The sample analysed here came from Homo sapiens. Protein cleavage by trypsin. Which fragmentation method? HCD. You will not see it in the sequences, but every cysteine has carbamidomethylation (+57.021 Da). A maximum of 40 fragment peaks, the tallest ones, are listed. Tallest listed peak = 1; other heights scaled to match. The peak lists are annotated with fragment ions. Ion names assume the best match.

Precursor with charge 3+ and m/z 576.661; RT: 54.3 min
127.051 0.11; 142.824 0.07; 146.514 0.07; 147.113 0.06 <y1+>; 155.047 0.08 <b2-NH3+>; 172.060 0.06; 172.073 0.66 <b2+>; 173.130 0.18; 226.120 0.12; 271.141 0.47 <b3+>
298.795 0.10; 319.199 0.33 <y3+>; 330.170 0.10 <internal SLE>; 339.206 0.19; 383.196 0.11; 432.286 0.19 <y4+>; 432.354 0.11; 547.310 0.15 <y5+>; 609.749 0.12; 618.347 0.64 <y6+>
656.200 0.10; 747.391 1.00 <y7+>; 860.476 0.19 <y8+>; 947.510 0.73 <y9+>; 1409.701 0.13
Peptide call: GNVLLNGLSLEADITAK, probability 0.99
Modifications: none
Theoretical neutral mass: 1726.9465 Da
Cleavages seen: 10 of 16
Protein's organism: Homo sapiens
Order not shown by the fragments: G1-N2, L4-L8, T15-A16